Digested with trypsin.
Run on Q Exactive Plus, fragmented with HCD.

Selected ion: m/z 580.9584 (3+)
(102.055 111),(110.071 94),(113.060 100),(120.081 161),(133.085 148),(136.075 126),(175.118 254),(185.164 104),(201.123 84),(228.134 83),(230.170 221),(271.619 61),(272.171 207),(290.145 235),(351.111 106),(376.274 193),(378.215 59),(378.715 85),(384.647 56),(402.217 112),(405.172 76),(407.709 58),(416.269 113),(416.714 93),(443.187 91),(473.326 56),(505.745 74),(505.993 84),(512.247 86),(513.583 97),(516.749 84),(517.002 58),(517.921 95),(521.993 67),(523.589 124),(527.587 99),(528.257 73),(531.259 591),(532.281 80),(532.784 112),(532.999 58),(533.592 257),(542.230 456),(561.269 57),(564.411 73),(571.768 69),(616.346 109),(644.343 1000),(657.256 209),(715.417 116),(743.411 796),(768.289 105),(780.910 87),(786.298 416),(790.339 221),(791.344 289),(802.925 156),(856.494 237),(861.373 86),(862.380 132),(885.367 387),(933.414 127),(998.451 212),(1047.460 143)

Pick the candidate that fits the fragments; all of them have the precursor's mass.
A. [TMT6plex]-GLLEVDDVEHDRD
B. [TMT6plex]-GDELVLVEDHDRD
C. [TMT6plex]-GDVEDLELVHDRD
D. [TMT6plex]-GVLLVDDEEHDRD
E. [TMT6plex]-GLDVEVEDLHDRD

Candidate B. b and y ion matches: 7 for A, 14 for B, 5 for C, 4 for D and 6 for E.

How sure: secure
Peaks accounted for:
E immonium	102.055
H immonium	110.071
cleaved tag	230.170
y4(2+)	271.619
y2	290.145
y6-H2O(2+)	384.647
b2	402.217
y3	405.172
y7(2+)	443.187
b3	531.259
y4	542.230
a4	616.346
b4	644.343
y5	657.256
a5	715.417
b5	743.411
y6-H2O	768.289
y6	786.298
b6	856.494
y7	885.367
y8	998.451